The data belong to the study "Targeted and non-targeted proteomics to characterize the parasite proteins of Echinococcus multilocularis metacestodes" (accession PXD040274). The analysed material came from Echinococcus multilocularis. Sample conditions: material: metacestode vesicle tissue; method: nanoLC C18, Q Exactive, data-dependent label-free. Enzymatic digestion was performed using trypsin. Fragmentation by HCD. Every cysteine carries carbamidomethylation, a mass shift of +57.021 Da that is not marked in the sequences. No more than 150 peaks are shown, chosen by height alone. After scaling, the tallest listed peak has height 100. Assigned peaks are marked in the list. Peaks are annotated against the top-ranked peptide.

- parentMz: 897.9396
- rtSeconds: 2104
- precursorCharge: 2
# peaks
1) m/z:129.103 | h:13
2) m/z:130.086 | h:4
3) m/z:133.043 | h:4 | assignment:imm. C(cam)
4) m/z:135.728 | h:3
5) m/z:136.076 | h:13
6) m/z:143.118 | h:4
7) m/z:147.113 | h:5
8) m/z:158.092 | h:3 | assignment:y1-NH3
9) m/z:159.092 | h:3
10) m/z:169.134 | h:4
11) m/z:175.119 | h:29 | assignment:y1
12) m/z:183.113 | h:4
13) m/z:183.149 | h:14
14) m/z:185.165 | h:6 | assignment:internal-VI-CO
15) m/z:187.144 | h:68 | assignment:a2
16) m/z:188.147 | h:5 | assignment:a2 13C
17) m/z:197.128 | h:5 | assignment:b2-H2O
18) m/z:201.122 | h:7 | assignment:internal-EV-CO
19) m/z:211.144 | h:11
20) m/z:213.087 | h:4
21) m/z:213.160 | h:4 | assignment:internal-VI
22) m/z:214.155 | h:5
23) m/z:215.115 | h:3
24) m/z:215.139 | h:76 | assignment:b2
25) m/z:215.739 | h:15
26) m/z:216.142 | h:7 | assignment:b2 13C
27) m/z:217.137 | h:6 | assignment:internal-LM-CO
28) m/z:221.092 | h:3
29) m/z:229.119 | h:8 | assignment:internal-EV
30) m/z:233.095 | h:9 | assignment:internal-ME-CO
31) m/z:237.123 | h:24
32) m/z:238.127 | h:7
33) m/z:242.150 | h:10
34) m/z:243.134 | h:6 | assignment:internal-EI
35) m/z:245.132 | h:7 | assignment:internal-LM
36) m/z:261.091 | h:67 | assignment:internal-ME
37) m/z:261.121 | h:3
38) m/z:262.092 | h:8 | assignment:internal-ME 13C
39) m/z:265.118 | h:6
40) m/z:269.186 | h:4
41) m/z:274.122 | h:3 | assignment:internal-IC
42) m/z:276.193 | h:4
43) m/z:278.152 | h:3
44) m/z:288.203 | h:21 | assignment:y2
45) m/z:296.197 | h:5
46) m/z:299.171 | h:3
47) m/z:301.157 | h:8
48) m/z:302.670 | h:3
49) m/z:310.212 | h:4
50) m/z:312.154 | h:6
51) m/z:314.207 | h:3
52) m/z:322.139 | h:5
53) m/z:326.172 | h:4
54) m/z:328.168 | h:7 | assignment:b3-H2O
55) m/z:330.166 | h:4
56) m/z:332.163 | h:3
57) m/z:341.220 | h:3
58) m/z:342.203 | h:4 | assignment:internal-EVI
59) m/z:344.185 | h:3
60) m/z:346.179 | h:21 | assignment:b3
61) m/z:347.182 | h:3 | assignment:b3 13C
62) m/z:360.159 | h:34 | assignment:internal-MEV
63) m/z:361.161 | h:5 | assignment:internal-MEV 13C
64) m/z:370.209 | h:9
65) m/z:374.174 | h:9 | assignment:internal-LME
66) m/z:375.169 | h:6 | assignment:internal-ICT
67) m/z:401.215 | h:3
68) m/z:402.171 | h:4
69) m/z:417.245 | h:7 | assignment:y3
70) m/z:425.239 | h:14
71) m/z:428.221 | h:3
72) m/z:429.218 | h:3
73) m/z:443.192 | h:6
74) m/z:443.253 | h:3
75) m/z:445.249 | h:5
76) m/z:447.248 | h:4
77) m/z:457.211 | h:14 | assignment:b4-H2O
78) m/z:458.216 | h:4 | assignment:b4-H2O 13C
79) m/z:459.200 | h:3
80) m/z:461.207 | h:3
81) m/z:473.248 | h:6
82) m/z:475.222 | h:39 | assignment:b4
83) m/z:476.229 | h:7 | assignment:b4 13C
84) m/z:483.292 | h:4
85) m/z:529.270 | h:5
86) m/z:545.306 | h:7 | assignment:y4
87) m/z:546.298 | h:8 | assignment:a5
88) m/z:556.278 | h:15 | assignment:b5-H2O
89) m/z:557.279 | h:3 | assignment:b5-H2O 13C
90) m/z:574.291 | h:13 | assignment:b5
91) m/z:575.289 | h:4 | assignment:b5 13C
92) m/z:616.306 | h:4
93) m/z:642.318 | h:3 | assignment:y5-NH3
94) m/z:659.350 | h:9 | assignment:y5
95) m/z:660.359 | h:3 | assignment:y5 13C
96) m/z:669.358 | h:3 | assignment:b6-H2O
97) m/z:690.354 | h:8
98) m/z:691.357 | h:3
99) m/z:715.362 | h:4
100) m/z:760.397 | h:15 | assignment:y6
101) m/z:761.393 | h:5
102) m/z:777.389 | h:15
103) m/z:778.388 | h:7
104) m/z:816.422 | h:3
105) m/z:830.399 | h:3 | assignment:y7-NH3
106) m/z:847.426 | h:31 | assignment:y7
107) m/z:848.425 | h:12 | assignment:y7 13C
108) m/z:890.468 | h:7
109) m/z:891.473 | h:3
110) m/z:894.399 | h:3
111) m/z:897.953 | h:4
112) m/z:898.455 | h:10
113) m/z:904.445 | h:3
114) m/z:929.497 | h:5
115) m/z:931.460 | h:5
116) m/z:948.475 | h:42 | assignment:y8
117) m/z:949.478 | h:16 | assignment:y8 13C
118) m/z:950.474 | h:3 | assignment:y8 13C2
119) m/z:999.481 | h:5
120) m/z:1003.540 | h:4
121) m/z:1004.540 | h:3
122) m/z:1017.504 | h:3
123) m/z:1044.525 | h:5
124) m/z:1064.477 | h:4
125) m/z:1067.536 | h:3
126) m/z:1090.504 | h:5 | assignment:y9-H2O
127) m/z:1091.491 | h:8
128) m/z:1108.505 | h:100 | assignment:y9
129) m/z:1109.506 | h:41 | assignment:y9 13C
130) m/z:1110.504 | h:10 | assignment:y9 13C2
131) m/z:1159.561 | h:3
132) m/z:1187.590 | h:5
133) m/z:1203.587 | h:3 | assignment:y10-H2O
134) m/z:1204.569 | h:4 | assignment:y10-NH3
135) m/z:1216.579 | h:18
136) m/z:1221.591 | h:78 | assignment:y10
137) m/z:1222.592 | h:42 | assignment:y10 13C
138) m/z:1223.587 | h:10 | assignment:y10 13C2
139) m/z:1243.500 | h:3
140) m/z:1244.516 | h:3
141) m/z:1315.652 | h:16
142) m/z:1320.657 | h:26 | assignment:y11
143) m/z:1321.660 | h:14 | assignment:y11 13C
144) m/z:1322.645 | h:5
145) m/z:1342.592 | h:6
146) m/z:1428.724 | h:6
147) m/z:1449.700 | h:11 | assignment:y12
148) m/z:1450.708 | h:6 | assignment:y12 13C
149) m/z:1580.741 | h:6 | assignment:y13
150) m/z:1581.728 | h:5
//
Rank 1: TLMEVICTSTNQEIR [0.99]
Molecular formula: C73H127N21O27S2 | Monoisotopic mass: 1793.8652 Da | Precursor mass error: -0.3 ppm | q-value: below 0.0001 | Protein: Annexin (EmuJ_000111500, A0A087VYF1) | Precursor neutral mass: 1793.865 Da